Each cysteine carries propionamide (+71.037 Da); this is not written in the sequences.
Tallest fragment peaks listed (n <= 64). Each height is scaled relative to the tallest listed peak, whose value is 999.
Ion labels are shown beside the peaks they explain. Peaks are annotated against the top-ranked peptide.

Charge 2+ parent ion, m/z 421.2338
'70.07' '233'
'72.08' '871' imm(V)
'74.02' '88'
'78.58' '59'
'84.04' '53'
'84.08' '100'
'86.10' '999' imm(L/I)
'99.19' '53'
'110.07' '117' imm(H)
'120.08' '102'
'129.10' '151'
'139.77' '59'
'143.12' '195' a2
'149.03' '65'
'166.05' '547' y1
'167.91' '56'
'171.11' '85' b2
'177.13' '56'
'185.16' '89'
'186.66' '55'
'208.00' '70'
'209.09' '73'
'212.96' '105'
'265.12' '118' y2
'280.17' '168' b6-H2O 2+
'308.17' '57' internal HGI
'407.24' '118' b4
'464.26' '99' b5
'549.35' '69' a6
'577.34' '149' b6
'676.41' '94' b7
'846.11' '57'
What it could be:
#1 AVVHGIVM[+15.9949]	0.98
PTMs: oxidation on M8
Calculated monoisotopic mass: 840.4528 Da
Bonds covered: 5 of 7
From protein: NPC intracellular cholesterol transporter 2 (NPC2, P79345)
Taxon: Bos taurus
Precursor neutral mass: 840.453 Da

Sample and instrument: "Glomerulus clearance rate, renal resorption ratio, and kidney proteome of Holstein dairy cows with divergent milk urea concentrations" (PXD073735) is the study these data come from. Source organism: Bos taurus. The sample: strain: German Holstein; material: kidney cortex and medulla; medium: total mixed ration, 15% crude protein. Proteolytic enzyme: trypsin. Which instrument? Q Exactive HF.